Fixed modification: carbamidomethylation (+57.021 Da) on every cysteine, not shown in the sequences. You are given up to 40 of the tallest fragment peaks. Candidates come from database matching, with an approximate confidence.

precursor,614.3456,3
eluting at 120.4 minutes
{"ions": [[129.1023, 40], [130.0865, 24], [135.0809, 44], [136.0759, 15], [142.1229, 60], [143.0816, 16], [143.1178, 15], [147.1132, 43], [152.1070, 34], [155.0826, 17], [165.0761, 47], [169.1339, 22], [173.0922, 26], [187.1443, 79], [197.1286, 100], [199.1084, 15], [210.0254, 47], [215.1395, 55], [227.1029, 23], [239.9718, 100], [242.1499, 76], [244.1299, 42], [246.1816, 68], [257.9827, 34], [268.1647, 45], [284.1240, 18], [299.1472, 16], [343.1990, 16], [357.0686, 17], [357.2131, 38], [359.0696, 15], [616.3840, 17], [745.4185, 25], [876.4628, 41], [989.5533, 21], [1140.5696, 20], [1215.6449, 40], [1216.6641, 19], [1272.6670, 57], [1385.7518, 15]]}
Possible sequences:
1. LTAAVLGPELMEVRDVK (confidence 99%)
Modifications: none; Bond coverage: 11 of 16; Protein match: Uncharacterized protein (LtaPh_1612200, A0A640KCQ4); Residues: 204-220; Neutral mass: 1840.015 Da; Residues whose order the peaks leave open: L1-T2, P8-E9, V13-D15
Peak assignments:
197.13 b2-H2O
187.14 a2
242.15 internal AAV
246.18 y2
1272.67 y11
215.14 b2
268.16 b3-H2O
147.11 y1
244.13 internal TAA
876.46 y7
129.10 y1-H2O
1215.64 y10
357.21 b4
173.09 internal TA
745.42 y6
130.09 y1-NH3
227.10 internal PE
989.55 y8
284.12 internal GPE
155.08 internal GP
616.38 y5
343.20 y3-H2O
143.08 internal AA
1385.75 y12
199.11 internal PE-CO

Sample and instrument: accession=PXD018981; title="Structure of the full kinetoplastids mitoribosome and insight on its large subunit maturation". The study's record names Leishmania tarentolae and Trypanosoma cruzi cruzi. Proteolysis was carried out with trypsin. What were the spectra measured on? Q Exactive.